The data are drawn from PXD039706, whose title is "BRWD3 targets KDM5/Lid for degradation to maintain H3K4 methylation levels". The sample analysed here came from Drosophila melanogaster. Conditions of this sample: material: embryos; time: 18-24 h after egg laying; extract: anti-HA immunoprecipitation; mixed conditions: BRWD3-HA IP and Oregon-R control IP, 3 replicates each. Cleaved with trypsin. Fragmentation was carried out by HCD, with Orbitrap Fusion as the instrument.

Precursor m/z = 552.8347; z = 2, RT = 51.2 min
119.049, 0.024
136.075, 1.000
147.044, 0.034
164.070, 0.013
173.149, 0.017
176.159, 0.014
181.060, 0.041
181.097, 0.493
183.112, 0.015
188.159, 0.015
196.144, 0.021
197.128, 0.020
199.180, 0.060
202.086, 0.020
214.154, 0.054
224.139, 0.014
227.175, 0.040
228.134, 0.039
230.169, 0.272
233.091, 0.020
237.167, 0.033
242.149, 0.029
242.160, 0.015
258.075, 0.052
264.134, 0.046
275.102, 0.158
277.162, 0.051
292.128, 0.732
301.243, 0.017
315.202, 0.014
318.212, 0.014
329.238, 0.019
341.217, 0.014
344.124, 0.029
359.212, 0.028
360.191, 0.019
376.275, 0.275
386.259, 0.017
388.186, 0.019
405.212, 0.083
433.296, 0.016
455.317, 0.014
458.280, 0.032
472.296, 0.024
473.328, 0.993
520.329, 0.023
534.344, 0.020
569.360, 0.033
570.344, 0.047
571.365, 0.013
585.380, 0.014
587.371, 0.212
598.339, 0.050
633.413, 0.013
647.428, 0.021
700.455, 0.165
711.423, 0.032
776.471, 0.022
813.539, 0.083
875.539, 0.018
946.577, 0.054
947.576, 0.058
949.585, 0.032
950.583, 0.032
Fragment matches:
136.075	imm(Y)
199.180	IL-CO internal
214.154	QI-CO internal
227.175	IL internal
228.134	LN internal
230.169	whole tag
242.149	QI internal
264.134	a2
275.102	b2-NH3
292.128	b2
341.217	ILN internal
376.275	y1
388.186	b3-NH3
405.212	b3
455.317	y2-H2O
473.328	y2
569.360	y3-H2O
570.344	y3-NH3
587.371	y3
700.455	y4
813.539	y5
Interpretation: YQILNPK[+229.1629] [99%]
Modified residues: a TMT 6/10/11-plex tag on K7; Calculated monoisotopic mass: 1103.6542 Da; Precursor error: +0.6 ppm; Intensity explained: 74%; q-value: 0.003; From protein: Isoform 11c of Myosin heavy chain, muscle (Mhc, P05661-11); Residues: 723-729; Organism: Drosophila melanogaster; Observed mass: 1103.655 Da